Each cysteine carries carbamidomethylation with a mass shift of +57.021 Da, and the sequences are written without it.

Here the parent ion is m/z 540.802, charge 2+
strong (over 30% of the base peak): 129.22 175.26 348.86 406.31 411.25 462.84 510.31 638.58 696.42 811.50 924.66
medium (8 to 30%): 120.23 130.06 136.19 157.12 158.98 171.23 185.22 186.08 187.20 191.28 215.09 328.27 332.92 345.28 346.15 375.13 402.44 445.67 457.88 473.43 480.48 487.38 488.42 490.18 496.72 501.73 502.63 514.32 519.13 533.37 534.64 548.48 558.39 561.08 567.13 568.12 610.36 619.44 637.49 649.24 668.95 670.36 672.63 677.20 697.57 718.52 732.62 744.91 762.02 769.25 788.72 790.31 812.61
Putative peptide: GVIDWVHVR (very high)
Modified residues: none; Chemical formula: C50H77N15O12; Calculated mass: 1079.5876 Da; Intensity explained: 45%; Bond coverage: 6 of 8; From protein: Pyruvate dehydrogenase [ubiquinone] (poxB, A0AAX3WMM7); Protein positions: 41-49
Peak annotations:
129.22 → a2
157.12 → b2
158.98 → imm. W
175.26 → y1
348.86 → y5^2
406.31 → y6^2
411.25 → y3
462.84 → y7^2
510.31 → y4
670.36 → b6
696.42 → y5
697.57 → y5+i
811.50 → y6
812.61 → y6+i
924.66 → y7

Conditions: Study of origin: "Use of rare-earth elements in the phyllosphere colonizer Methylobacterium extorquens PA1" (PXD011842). Material from Methylorubrum extorquens PA1 was analysed. Recorded for this sample: strain: PA1; material: bacterial cells; setting: in planta (Arabidopsis thaliana phyllosphere). Protein digestion was performed with trypsin. Peptides were fragmented with HCD and the spectra were recorded on Orbitrap Fusion. The fragment scans are low resolution (about ±0.5 m/z).